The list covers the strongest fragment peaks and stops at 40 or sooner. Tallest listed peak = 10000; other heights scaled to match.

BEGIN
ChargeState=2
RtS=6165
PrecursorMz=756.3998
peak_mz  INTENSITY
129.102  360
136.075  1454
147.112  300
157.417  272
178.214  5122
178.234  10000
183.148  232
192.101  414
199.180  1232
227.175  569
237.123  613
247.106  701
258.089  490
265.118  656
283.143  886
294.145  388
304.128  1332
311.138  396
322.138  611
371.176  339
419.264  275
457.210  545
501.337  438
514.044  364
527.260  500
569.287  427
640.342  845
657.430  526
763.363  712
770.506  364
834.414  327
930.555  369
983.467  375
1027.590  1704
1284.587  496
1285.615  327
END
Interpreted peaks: 147.112 [y(1) +K]; 501.337 [y(4) +LLQ]; 657.430 [y(6) +GV]; 770.506 [y(7) +L]; 930.555 [y(8) +C[Carbamidomethyl]]; 1027.590 [y(9) +P]; 265.118 [b(2) +YT]; 322.138 [b(3) +G]; 129.102 [y(1)-H2O]; 247.106 [b(2)-H2O]; 304.128 [b(3)-H2O]; 237.123 [a(2)]; 294.145 [a(3)]; 371.176 [internal-PC[Carbamidomethyl]L]; 527.260 [internal-PC[Carbamidomethyl]LGV]; 640.342 [internal-PC[Carbamidomethyl]LGVL]; 136.075 [imm Y]
Match: YTGYPC[Carbamidomethyl]LGVLLQK - 99%
Formula: C70H110N16O19S
Calculated mass: 1510.7854 Da
Error: -0.2 ppm
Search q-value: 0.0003
Measured neutral mass: 1510.785 Da

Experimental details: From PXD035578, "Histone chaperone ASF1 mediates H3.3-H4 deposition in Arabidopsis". The sample analysed here came from Arabidopsis thaliana. Sample details: strain: Col-0; method: IP-MS, 140 min gradient, Orbitrap. enzyme=trypsin. These are HCD spectra.